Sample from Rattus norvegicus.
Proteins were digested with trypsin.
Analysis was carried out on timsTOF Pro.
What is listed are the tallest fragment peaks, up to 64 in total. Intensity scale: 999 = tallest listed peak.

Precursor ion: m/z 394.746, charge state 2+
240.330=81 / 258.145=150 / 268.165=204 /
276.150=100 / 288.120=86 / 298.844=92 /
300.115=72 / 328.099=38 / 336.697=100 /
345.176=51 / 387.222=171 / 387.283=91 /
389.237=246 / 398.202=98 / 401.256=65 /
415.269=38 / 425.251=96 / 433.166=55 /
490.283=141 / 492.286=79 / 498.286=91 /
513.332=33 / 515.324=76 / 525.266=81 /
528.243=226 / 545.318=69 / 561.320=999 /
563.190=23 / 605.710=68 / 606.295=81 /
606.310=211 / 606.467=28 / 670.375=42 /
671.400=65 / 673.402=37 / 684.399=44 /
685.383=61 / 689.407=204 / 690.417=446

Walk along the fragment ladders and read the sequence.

From precursor m/z 394.746 and charge 2+, the neutral mass comes to 787.477 Da.

y-ion series, C-terminus onward, starting at 19.018 (water plus a proton):
y2 276.150: +257.132 = a gap that may be A + W, or E + K, or R + T (this step gives no order)
y3 389.237: +113.087 = L/I
y4 490.283: +101.046 = T
y5 561.320: +71.037 = A
y6 689.407: +128.087 = K
Step from the last y ion to MH+: 99.08 = V

These singly charged ions give only part of the sequence: VKATL<257.132>. Read L as L or I.

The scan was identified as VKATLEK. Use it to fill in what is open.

EK weighs 257.138, for the gap of 257.132.
Calculated mass 787.480 Da; observed 787.477 Da.

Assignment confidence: very high, 99%
Ion assignments: y5 (561.320); y3 (389.237); y6 (689.407); y2-H2O (258.145); y4 (490.283); y2 (276.150); y6-NH3(2+) (336.697); y6-H2O (671.400); b5 (513.332)